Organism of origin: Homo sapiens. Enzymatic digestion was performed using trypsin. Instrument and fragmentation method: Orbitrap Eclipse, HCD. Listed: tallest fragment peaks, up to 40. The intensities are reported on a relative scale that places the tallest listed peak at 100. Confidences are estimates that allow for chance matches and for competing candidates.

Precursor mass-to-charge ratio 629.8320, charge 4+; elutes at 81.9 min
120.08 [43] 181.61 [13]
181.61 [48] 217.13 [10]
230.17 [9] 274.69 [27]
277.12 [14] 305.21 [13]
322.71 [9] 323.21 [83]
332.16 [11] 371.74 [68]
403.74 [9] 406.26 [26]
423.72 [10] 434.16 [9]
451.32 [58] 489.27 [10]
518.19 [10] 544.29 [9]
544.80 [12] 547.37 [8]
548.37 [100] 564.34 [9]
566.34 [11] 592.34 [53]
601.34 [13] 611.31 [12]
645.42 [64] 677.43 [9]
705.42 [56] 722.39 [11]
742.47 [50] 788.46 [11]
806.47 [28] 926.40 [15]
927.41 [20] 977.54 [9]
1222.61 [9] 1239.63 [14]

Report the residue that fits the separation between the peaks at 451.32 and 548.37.
Here the gap is 97.05, a match for proline (P) with its residue mass of 97.05.

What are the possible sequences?
#1 [TMTpro]-TWLTNGFDVFEC[Carbamidomethyl]PPPK[TMTpro], 0.99

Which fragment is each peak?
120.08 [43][imm. F] 181.61 [13][none]
181.61 [48][none] 217.13 [10][none]
230.17 [9][none] 274.69 [27][y2(2+)]
277.12 [14][int(FE)] 305.21 [13][tag ion]
322.71 [9][none] 323.21 [83][y3(2+)]
332.16 [11][none] 371.74 [68][y4(2+)]
403.74 [9][none] 406.26 [26][b1]
423.72 [10][none] 434.16 [9][int(NGFD)]
451.32 [58][y1] 489.27 [10][none]
518.19 [10][none] 544.29 [9][none]
544.80 [12][none] 547.37 [8][none]
548.37 [100][y2] 564.34 [9][a2]
566.34 [11][none] 592.34 [53][b2]
601.34 [13][none] 611.31 [12][none]
645.42 [64][y3] 677.43 [9][a3]
705.42 [56][b3] 722.39 [11][none]
742.47 [50][y4] 788.46 [11][b4-H2O]
806.47 [28][b4] 926.40 [15][none]
927.41 [20][none] 977.54 [9][b6]
1222.61 [9][b8-NH3] 1239.63 [14][b8]

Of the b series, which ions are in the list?
b1, b2, b3, b4, b6 and b8.

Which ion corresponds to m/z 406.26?
The annotation at m/z 406.26 is b1, which stands for the first residue (T), charge 1+.

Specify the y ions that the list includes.
y1, y2, y3 and y4.